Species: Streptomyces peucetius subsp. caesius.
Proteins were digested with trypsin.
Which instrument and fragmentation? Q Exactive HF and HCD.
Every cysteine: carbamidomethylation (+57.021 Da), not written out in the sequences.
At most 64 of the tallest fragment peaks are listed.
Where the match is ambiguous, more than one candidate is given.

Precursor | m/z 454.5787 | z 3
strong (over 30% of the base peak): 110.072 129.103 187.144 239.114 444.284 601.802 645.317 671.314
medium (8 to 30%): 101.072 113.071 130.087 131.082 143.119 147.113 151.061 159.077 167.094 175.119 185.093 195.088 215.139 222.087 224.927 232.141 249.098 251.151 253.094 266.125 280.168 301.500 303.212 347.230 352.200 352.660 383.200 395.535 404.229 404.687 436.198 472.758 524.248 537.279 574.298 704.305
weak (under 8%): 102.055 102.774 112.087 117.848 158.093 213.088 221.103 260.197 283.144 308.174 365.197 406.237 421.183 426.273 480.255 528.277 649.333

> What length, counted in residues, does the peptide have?
Residue count: 12.

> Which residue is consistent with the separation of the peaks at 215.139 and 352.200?
A difference of 137.061 is observed; it matches histidine (H), residue mass 137.059.

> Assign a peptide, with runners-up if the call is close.
* TLHQVSHDPSLK [firm]

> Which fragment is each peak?
147.11 [y1+], 260.20 [y2+], 347.23 [y3+], 444.28 [y4+], 574.30 [y10++], 215.14 [b2+], 352.20 [b3+], 480.26 [b4+], 129.10 [y1-H2O+], 130.09 [y1-NH3+], 426.27 [y4-H2O+], 383.20 [y7-H2O++], 649.33 [b6-NH3+], 187.14 [a2+], 365.20 [internal HQV], 101.07 [imm(Q)], 110.07 [imm(H)]